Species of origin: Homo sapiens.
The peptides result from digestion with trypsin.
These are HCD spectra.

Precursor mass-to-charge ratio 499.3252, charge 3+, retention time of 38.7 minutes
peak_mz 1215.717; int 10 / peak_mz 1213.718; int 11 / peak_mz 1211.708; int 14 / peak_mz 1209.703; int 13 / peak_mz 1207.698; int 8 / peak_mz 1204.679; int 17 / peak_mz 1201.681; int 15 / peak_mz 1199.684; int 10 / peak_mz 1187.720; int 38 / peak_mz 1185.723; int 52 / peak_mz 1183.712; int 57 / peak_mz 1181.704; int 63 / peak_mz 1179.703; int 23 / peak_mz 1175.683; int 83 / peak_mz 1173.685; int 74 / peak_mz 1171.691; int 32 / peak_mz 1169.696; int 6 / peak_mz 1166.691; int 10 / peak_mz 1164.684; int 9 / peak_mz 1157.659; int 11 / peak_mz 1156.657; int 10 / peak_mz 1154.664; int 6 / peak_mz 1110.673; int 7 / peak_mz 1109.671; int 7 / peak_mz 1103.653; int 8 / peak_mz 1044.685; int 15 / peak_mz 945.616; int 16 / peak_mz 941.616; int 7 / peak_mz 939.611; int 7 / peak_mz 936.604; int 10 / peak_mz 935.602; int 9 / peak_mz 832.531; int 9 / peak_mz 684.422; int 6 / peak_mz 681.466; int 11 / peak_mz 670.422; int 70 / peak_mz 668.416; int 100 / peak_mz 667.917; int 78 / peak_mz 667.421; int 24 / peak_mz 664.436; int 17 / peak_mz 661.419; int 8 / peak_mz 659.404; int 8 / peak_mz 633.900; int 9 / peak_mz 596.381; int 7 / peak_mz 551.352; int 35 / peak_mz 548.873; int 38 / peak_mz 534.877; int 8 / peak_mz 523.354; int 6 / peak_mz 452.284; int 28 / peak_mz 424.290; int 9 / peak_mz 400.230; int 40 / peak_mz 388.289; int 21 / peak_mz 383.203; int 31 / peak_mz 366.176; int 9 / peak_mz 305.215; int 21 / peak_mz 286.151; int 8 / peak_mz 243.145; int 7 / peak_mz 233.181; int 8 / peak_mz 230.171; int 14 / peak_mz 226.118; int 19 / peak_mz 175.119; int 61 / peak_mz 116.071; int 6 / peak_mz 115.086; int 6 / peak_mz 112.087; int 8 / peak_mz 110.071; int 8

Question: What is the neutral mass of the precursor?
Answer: 1494.954 Da, from (m/z − 1.00728) × 3.

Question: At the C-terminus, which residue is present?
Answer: Residue: arginine (R).

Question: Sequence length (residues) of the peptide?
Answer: Residues: 7.

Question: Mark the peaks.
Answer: y1 +R at 175.12, y3 +PQ at 400.23, y4 +K[TMTpro] at 832.53, y5 +L at 945.62, y6 +V at 1044.69, b1 +[TMTpro]-F at 452.28, b2 +V at 551.35, b3 +L at 664.44, b4++ +K[TMTpro] at 548.87, y2-NH3 at 286.15, y3-NH3 at 383.20, a1 at 424.29, a2 at 523.35, Imm-R-NH3 at 112.09, intact tag at 305.22

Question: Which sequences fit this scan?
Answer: [TMTpro]-FVLK[TMTpro]PQR
Estimated confidence: 99%

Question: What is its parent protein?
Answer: Glutathione synthetase (GSS, P48637), residues 361 to 367.